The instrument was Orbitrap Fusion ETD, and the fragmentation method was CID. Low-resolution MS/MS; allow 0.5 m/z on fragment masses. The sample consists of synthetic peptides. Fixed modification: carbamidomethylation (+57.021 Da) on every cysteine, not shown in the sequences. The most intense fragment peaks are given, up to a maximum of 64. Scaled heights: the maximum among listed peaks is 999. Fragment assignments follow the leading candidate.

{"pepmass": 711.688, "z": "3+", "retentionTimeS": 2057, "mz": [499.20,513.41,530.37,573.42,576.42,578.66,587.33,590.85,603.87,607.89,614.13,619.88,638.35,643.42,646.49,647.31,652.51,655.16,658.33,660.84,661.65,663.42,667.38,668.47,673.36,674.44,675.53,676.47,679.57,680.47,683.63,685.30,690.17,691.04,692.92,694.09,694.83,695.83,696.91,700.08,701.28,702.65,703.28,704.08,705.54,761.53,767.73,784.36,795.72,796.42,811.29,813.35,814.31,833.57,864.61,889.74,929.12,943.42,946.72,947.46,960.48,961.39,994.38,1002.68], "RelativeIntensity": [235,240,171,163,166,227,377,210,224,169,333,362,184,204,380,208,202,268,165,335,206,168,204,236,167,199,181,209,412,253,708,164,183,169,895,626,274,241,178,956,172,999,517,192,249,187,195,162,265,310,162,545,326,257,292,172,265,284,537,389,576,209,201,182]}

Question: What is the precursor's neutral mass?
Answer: Neutral mass = 3 × (m/z − 1.00728) = 2132.042 Da.

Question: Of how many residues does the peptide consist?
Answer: Its length is 18 residues.

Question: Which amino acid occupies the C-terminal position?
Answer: Lysine (K)

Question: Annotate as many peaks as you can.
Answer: 499.20 = y(4), 813.35 = y(7), 960.48 = y(8), 703.28 = y(12) 2+, 767.73 = y(13) 2+, 864.61 = y(15) 2+, 929.12 = y(16) 2+, 619.88 = y(16) 3+, 587.33 = b(10) 2+, 660.84 = b(11) 2+, 761.53 = b(13) 2+, 796.42 = y(14) 2+ or y(7)-NH3, 814.31 = y(7) M+1, 961.39 = y(8) M+1

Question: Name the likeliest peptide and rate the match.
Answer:
- FEEHGKAFNLFSNITNHK [99%]